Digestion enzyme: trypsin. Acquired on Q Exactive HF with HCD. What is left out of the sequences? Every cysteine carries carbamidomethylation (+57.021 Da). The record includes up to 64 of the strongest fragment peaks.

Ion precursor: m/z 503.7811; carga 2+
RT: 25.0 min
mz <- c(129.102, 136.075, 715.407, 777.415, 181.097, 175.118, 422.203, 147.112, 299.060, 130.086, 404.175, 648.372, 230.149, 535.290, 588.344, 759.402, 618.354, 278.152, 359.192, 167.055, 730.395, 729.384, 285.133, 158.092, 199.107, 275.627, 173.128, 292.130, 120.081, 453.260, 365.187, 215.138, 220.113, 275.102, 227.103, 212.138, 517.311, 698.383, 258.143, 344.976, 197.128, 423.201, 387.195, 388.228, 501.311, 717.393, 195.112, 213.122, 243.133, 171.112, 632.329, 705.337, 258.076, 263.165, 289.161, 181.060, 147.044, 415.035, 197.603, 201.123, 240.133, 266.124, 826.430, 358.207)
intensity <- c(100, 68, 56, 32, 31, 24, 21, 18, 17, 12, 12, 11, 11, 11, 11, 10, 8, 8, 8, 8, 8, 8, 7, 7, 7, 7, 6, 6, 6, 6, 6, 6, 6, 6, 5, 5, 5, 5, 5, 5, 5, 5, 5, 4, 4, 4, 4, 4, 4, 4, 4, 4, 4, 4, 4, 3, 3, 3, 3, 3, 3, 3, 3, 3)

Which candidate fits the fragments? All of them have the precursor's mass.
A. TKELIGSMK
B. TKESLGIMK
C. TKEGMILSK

Pick A, TKELIGSMK. The matched b and y ions number 10 for A, 7 for B and 6 for C.

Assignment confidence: 99%
Annotation: y(1)-H2O+ = 129.102, y(7)+ = 777.415, y(4)+ = 422.203, y(1)+ = 147.112, y(1)-NH3+ = 130.086, y(6)+ = 648.372, b(2)+ = 230.149, y(5)+ = 535.290, y(7)-H2O+ = 759.402, y(2)+ = 278.152, b(3)+ = 359.192, y(8)++ = 453.260, y(3)+ = 365.187, b(2)-H2O+ = 212.138, internal-IGS = 258.143, b(2)-NH3+ = 213.122, internal-IGS-H2O = 240.133